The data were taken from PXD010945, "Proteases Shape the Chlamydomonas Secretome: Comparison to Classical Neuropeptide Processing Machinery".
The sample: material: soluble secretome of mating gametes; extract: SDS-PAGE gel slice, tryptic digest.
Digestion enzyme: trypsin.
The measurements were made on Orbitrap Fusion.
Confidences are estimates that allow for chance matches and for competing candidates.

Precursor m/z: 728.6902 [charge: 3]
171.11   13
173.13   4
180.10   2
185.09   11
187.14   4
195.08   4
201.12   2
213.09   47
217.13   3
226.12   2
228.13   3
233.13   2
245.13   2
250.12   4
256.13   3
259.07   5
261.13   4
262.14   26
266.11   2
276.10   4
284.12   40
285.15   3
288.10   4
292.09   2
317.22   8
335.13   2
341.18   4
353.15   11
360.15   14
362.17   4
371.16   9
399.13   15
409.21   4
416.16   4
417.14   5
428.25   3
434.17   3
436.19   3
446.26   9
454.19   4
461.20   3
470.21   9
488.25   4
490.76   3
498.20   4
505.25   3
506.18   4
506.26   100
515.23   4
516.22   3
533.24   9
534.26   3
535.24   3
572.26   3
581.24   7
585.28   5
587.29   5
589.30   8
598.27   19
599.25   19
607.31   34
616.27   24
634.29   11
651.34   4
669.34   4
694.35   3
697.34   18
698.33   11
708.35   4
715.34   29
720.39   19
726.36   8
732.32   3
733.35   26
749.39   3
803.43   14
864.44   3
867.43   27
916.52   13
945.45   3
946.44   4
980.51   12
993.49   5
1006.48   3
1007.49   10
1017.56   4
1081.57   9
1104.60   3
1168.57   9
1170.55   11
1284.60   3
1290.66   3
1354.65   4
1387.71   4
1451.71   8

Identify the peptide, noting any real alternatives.
QM[+15.9949]GTVTVPDASTLM[+15.9949]ITPFDK (secure)

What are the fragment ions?
506.26 y(4), 213.09 PD internal, 284.12 PDA internal, 607.31 y(5), 715.34 b(7)-H2O, 867.43 y(7), 262.14 y(2), 733.35 b(7), 616.27 b(6)-H2O, 720.39 y(6), 803.43 y(7)-CH4SO, 360.15 PFD internal, 980.51 y(8), 634.29 b(6), 185.09 PD-CO internal, 1081.57 y(9), 371.16 PDAS internal, 533.24 b(5), 726.36 y(13)(2+), 589.30 y(5)-H2O, 1451.71 y(13), 585.28 PDASTL internal, 417.14 b(4)-NH3, 259.07 b(2)-NH3, 1017.56 y(9)-CH4SO, 362.17 TLM[+15.9949] internal, 409.21 y(3), 1387.71 y(13)-CH4SO, 515.23 b(5)-H2O, 416.16 b(4)-H2O, 261.13 LM[+15.9949] internal, 276.10 b(2), 1354.65 y(12), 173.13 TV-CO internal, 488.25 y(4)-H2O, 1290.66 y(12)-CH4SO, 217.13 PF-CO internal, 490.76 y(8)(2+), 461.20 TPFD internal, 1104.60 y(10)-CH4SO, 434.17 b(4), 694.35 y(13)-CH4SO(2+), 201.12 TV internal, 245.13 PF internal, 233.13 LM[+15.9949]-CO internal

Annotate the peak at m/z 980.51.
m/z: 980.51 | Ion: y(8) | Description: the last 8 residues (LMITPFDK), charge 1+

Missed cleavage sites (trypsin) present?
Zero missed sites.